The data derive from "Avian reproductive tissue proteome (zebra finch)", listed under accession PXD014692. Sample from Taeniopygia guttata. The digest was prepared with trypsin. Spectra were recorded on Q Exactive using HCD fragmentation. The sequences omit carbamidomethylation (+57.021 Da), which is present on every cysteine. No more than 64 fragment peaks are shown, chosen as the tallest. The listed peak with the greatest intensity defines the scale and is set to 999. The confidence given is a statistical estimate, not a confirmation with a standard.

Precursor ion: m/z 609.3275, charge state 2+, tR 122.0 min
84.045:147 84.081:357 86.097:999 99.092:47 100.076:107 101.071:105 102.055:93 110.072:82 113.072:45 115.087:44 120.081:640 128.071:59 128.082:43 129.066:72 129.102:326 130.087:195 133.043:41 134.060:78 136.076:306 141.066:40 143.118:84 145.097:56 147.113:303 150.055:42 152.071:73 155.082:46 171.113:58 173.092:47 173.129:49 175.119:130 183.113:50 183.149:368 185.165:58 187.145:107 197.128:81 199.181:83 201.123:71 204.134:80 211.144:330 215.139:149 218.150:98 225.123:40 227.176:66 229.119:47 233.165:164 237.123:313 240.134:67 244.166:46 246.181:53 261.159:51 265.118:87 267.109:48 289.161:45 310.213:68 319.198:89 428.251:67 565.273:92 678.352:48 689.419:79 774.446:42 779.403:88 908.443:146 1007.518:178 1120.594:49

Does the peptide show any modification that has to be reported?
No modification to report.

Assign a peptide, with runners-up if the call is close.
PLVETIFEGGR
Match confidence: 0.99

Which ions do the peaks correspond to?
- 175.12: y1
- 289.16: y3
- 565.27: y5
- 678.35: y6
- 779.40: y7
- 908.44: y8
- 1007.52: y9
- 1120.59: y10
- 211.14: b2
- 310.21: b3
- 183.15: a2
- 84.05: immonium E-18
- 86.10: immonium L/I
- 102.06: immonium E
- 120.08: immonium F